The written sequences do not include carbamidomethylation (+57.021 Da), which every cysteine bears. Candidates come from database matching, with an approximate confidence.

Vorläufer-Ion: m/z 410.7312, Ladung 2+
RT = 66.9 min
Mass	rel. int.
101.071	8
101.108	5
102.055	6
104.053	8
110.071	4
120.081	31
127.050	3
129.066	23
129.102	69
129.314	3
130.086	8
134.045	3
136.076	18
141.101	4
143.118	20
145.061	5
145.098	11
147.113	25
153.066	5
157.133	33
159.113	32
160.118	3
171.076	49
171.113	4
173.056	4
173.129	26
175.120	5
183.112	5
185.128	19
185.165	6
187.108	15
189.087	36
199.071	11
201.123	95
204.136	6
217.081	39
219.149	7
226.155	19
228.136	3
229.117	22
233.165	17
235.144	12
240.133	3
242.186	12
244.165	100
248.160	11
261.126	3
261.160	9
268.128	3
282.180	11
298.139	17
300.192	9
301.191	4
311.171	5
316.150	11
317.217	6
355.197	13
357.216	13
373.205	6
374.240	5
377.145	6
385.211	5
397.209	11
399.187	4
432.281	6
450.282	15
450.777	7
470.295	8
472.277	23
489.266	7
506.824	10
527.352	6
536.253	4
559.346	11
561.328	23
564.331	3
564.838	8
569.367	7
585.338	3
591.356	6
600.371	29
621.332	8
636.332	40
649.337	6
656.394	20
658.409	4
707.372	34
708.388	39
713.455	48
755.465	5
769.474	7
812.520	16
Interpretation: LAFDNLK
Match probability: 0.55
Lower-ranked matches: LAFDLNK (confidence 0.25); LAFNLDK (confidence 0.05)
More than one peptide fits the precursor and some of the fragments.
Fragment matches, taking the likeliest candidate:
imm K	101.11
imm F	120.08
y1-H2O	129.10
y1-NH3	130.09
y1	147.11
a2	157.13
b2	185.13
y2-H2O	242.19
y3-NH3	357.22
y3	374.24
y4	489.27
y5	636.33
y6	707.37
Probable second peptide in the scan: TDLSVLKVEPK (3+, m/z 410.24): b2 217.08, y2 244.17, y3 373.21, y4 472.28, y5 600.37, y6 713.46, y7 812.52

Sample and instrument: Digestion enzyme: trypsin. Measured on Orbitrap Exploris 480 (HCD).